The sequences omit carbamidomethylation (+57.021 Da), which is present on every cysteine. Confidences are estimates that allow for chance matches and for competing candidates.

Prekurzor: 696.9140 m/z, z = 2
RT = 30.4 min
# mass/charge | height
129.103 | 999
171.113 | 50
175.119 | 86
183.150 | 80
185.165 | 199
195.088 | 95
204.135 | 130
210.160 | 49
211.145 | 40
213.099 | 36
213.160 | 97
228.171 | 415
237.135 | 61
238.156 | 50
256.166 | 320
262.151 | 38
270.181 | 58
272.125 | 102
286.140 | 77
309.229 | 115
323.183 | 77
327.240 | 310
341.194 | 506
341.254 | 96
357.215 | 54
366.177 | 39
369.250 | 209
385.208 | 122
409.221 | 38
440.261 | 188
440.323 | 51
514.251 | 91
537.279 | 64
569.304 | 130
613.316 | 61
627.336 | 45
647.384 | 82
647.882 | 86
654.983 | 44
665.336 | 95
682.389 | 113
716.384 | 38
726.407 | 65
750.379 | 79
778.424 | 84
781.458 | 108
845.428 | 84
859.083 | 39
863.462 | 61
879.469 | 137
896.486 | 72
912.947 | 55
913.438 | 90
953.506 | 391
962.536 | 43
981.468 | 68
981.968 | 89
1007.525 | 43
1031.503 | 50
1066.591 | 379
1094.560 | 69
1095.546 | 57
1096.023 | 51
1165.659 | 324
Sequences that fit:
1) VKVLGDVIEVHGK 0.99
Precursor mass error: -0.1 ppm; Matched intensity: 69%
Peaks accounted for: 129.103 is y1-H2O; 171.113 is LG internal; 185.165 is VL-CO internal; 195.088 is HG internal; 204.135 is y2; 210.160 is b2-H2O; 211.145 is b2-NH3; 213.160 is VL internal; 228.171 is b2; 237.135 is VH internal; 270.181 is VLG internal; 272.125 is GDV internal; 286.140 is LGD internal; 309.229 is b3-H2O; 323.183 is y3-H2O; 327.240 is b3; 341.194 is y3; 341.254 is KVL internal; 366.177 is EVH internal; 385.208 is VLGD internal; 440.261 is y4; 440.323 is b4; 569.304 is y5; 647.384 is y12^2; 647.882 is y12^2 13C; 682.389 is y6; 781.458 is y7; 896.486 is y8; 953.506 is y9; 1066.591 is y10; 1165.659 is y11

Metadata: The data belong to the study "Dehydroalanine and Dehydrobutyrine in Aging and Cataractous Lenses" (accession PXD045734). Sampled organism(s): Homo sapiens. Sample conditions: material: lens fiber cells; extract: urea-soluble fraction. The digesting enzyme was trypsin. Instrument used: Q Exactive. Fragmentation used: HCD.